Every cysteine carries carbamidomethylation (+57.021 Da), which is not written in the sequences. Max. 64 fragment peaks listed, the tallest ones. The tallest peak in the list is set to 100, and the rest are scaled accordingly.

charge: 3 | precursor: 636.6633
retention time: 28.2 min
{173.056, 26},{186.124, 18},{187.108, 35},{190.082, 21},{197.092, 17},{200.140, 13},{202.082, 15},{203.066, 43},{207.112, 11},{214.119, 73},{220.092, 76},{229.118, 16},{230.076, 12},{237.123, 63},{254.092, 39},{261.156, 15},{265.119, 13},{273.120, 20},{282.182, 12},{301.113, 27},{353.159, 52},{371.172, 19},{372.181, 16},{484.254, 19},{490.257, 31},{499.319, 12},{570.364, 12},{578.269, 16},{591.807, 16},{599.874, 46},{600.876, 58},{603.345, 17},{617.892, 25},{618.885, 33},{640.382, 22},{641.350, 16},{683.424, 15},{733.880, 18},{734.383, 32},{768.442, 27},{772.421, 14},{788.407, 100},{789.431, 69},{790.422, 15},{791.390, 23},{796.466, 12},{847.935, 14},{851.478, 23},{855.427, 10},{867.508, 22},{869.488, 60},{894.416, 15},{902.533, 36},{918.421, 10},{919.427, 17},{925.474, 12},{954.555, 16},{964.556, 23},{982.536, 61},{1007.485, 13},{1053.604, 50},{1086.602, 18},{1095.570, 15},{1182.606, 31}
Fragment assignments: a2 (186.124); b2-NH3 (197.092); b2 (214.119); int(DGG) (230.076); int(DGGA) (301.113); y6 (578.269); y12^2 (591.807); y16^2 (733.880); y8 (788.407); y17^2 (791.390); y18^2 (847.935); y9 (925.474); y11 (1095.570); y12 (1182.606)
Best candidate: VNIDGGAVSLGHPIGMSGAR (prob. 90%)
Modifications: none | Calculated monoisotopic mass: 1906.9683 Da | Precursor error: -0.1 ppm | Intensity explained: 22% | Cleavages seen: 8 of 19

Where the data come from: The analysed material came from Mustela nigripes. Experimental condition: material: semen (pooled by diet group); method: C18 nanoLC 60 min, Orbitrap Exploris 480, data-dependent acquisition. The protein sample was treated with trypsin for digestion.